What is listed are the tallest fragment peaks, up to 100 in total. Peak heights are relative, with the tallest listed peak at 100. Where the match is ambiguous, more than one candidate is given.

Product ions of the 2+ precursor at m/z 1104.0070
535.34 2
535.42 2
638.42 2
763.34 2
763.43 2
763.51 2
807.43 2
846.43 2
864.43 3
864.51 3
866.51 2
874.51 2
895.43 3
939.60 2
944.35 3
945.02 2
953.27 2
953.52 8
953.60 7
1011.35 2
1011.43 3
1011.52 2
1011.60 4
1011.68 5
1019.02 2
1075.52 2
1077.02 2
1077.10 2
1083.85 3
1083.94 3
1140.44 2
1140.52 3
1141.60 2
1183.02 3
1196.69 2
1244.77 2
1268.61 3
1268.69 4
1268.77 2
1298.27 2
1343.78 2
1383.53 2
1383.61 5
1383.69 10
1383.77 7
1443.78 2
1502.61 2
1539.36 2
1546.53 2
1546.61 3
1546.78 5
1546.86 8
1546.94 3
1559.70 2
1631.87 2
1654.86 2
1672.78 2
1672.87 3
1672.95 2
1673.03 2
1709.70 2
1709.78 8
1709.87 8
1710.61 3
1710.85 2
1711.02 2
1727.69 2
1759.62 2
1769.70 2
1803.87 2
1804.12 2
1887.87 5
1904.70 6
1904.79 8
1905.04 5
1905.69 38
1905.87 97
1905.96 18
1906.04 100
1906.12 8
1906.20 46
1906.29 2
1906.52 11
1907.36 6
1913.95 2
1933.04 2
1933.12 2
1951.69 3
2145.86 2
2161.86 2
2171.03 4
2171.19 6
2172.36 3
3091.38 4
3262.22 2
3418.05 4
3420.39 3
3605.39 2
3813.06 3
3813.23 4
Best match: (+57.02)-IMPVYYDQEFTDLMQEK
Estimated confidence: fairly confident, 90%
Other possibilities: n/a
Error: +1.5 ppm
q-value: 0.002
Residues whose order the peaks leave open: I1-M2, P3-V4, Q15-K17
Assigned peaks: 1906.04 y15, 1383.69 y11, 1709.87 y13, 953.52 y15²⁺, 1546.86 y12, 1011.68 y8, 1887.87 y15-H2O, 1268.69 y10, 1672.87 b13, 864.51 y7, 1140.52 y9, 939.60 b7, 807.43 b6-NH3, 1804.12 b14, 1196.69 b9, 1559.70 b12, 1654.86 b13-H2O, 535.42 y4, 1343.78 b10, 763.43 y6, 1141.60 y9 13C, 1913.95 b15-H2O

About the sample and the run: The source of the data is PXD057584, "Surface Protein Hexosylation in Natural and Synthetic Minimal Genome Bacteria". Species in the dataset: Mycoplasmoides genitalium G37 and Mycoplasma mycoides subsp. capri str. GM12. Conditions of this sample: strain: JCVI-Syn3A; material: membrane-enriched cell fraction; genotype: synthetic minimal genome; medium: SP4 medium with 3 mg/mL maltose; time: stationary phase; extract: trypsin/Lys-C digest, C18 cleanup. Proteolysis was carried out with trypsin. MS instrument: LTQ Orbitrap Velos Pro. The fragment scans are low resolution (about ±0.5 m/z).